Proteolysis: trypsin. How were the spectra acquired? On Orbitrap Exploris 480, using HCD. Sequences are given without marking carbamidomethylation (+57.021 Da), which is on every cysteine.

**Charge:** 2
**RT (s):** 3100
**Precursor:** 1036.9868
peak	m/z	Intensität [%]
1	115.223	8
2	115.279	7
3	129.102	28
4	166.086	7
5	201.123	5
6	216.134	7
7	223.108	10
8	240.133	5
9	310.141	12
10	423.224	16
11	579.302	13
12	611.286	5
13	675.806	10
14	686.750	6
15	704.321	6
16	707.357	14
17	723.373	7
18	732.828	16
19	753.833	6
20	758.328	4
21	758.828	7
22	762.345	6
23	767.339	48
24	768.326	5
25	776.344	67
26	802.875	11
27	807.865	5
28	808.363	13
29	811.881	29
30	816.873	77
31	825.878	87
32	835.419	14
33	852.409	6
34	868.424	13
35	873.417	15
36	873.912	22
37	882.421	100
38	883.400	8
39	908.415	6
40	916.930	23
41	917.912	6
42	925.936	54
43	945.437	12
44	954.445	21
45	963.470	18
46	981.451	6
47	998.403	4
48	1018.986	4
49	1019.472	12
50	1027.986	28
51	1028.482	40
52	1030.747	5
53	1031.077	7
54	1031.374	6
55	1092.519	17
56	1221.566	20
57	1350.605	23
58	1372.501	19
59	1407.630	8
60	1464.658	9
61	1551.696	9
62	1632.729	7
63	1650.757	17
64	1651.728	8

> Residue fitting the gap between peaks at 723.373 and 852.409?
Here the gap is 129.036, a match for glutamate (E) with its residue mass of 129.043.

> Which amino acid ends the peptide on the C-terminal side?
Phenylalanine, i.e. F.

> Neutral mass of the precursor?
The neutral mass is 2071.959 Da, from (m/z − 1.00728) × 2.

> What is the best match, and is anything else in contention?
KQGQHQQQEEEGGSVLSGF
Match probability: 0.99

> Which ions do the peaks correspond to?
166.086	y1
223.108	y2
310.141	y3
423.224	y4
723.373	y8
852.409	y9
981.451	y10
579.302	b5
707.357	b6
835.419	b7
963.470	b8
1092.519	b9
1221.566	b10
611.286	b10^2
1350.605	b11
675.806	b11^2
1407.630	b12
704.321	b12^2
1464.658	b13
732.828	b13^2
1551.696	b14
776.344	b14^2
1650.757	b15
825.878	b15^2
882.421	b16^2
925.936	b17^2
954.445	b18^2
807.865	y15-NH3^2
240.133	b2-NH3
767.339	b14-H2O^2
1632.729	b15-H2O
816.873	b15-H2O^2
873.417	b16-H2O^2
873.912	b16-NH3^2
916.930	b17-H2O^2
945.437	b18-H2O^2
1027.986	prec-H2O^2
1028.482	prec-NH3^2
201.123	internal LS